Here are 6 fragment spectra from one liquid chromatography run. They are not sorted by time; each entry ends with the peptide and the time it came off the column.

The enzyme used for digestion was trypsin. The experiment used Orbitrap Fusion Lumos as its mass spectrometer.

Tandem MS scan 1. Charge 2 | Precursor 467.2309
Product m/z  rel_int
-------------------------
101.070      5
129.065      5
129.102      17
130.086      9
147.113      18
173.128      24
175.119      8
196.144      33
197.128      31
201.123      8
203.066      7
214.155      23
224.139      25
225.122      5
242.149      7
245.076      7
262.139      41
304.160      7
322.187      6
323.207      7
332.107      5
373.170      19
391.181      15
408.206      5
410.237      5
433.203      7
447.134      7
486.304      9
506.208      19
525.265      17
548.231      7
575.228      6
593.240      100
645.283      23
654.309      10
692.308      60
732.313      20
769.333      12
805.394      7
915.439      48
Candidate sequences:
  QLVSDEDK (confidence 0.99)
Peak annotations: y1 +K (147.113); y2 +D (262.139); y3 +E (391.181); y4 +D (506.208); y5 +S (593.240); y6 +V (692.308); y7 +L (805.394); b2 +QL (242.149); y1-H2O (129.102); y1-NH3 (130.086); y3-H2O (373.170); y5-H2O (575.228); b2-H2O (224.139); b2-NH3 (225.122); b3-H2O (323.207); b4-H2O (410.237); b5-H2O (525.265); b6-H2O (654.309); b7-H2O (769.333); a1 (101.070); a2 (214.155); internal SD (203.066); internal DE (245.076); internal SDE (332.107); internal SDED (447.134)
RT: 4.2 min

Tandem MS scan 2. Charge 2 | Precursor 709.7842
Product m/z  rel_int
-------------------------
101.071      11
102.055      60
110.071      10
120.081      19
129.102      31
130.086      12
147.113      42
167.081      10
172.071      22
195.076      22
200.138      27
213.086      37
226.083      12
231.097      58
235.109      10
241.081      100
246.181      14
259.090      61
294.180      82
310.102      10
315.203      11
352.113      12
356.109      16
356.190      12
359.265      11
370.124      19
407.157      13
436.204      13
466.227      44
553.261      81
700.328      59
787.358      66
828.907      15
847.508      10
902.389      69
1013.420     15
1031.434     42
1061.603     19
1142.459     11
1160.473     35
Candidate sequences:
  EEEEDSFSGDFK (confidence 0.99)
Peak annotations: y1 +K (147.113); y2 +F (294.180); y4 +GD (466.227); y5 +S (553.261); y6 +F (700.328); y7 +S (787.358); y8 +D (902.389); y9 +E (1031.434); y10 +E (1160.473); b2 +EE (259.090); y1-H2O (129.102); y1-NH3 (130.086); y9-H2O (1013.420); y10-H2O (1142.459); b2-H2O (241.081); b3-H2O (370.124); a1 (102.055); a2 (231.097); internal SF (235.109); internal FSGD (407.157); imm. F (120.081)
RT: 8.6 min

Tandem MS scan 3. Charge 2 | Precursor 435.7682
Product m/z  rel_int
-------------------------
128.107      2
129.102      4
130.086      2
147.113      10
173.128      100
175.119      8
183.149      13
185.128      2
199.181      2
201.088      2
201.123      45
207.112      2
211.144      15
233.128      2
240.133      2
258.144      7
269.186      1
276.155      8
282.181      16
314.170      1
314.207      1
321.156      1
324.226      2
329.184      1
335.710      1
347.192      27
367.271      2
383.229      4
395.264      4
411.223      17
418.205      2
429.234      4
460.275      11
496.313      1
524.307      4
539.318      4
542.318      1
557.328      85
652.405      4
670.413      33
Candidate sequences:
  SLIPALEK (confidence 0.95)
Peak annotations: y1 +K (147.113); y2 +E (276.155); y4 +AL (460.275); y5 +P (557.328); y6 +I (670.413); y6²⁺ (335.710); b2 +SL (201.123); b3 +I (314.207); y1-H2O (129.102); y1-NH3 (130.086); y2-H2O (258.144); y5-H2O (539.318); y6-H2O (652.405); a2 (173.128); internal IP-CO (183.149); internal AL (185.128); internal IP (211.144); internal IPA (282.181); internal ALE (314.170); internal LIP (324.226); internal LIPA (395.264); internal PALE (411.223)
RT: 10.5 min

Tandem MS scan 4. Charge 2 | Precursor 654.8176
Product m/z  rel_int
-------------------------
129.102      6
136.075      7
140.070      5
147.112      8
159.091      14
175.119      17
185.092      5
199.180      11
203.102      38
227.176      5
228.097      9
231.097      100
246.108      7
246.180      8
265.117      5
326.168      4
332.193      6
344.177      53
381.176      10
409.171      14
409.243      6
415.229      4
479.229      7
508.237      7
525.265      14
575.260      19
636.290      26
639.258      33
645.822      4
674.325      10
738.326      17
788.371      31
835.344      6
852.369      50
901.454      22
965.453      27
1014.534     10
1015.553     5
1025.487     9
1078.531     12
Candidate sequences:
  TELLNVC[Carbamidomethyl]M[Oxidation]NAK (confidence 0.99)
Peak annotations: y1 +K (147.112); y3 +NA (332.193); y4 +M[Oxidation] (479.229); y5 +C[Carbamidomethyl] (639.258); y6 +V (738.326); y7 +N (852.369); y8 +L (965.453); y9 +L (1078.531); b2 +TE (231.097); b3 +L (344.177); y1-H2O (129.102); y4-CH4SO (415.229); y5-CH4SO (575.260); y6-CH4SO (674.325); y7-CH4SO (788.371); y7-NH3 (835.344); y8-CH4SO (901.454); y9-CH4SO (1014.534); b3-H2O (326.168); a2 (203.102); internal LL-CO (199.180); internal LL (227.176)
RT: 8.3 min

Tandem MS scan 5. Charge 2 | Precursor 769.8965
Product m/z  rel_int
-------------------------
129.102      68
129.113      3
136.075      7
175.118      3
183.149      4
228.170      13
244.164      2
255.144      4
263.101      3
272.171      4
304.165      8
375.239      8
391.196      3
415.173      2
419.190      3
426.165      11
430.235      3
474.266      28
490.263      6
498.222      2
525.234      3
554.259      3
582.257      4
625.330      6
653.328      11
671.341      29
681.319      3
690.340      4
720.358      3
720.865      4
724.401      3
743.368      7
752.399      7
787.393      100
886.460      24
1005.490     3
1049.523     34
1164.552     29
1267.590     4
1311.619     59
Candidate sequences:
  VKFDYVPTDTTPR (confidence 0.99)
Peak annotations: y1 +R (175.118); y2 +P (272.171); y4 +TT (474.266); y6 +TD (690.340); y7 +P (787.393); y8 +V (886.460); y9 +Y (1049.523); y10 +D (1164.552); y11 +F (1311.619); y12²⁺ +K (720.358); b2 +VK (228.170); b3 +F (375.239); b4 +D (490.263); b5 +Y (653.328); b6 +V (752.399); y2-NH3 (255.144); a5 (625.330); a6 (724.401); internal FD (263.101); internal KFD (391.196); internal FDY (426.165); internal FDYV (525.234); internal KFDY (554.259); imm. R (129.113); imm. Y (136.075); y12²⁺ isotope (720.865)
RT: 8.9 min

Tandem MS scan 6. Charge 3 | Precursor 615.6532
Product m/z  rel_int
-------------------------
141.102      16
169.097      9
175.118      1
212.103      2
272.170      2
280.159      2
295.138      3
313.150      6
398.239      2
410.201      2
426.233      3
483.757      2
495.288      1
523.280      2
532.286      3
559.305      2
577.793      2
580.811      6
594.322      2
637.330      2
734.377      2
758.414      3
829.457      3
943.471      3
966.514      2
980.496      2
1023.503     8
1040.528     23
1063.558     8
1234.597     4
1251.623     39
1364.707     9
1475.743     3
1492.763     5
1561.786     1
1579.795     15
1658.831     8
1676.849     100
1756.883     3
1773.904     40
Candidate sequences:
  APPSQLPNPPASEMRPR (confidence 0.99)
Peak annotations: y1 +R (175.118); y2 +P (272.170); y4 +MR (559.305); y4²⁺ (280.159); y8 (943.471); y9 +P (1040.528); y10²⁺ +N (577.793); y11 +P (1251.623); y12 +L (1364.707); y13 +Q (1492.763); y14 +S (1579.795); y15 +P (1676.849); y16 +P (1773.904); b2 +AP (169.097); b6 (594.322); y9-NH3 (1023.503); y11-NH3 (1234.597); y13-NH3 (1475.743); y14-H2O (1561.786); y15-H2O (1658.831); y16-NH3 (1756.883); a2 (141.102); internal PN (212.103); internal PSQ-H2O (295.138); internal PSQ (313.150); internal PPSQ (410.201); internal PSQL (426.233); internal PSQLPN (637.330)
RT: 7.8 min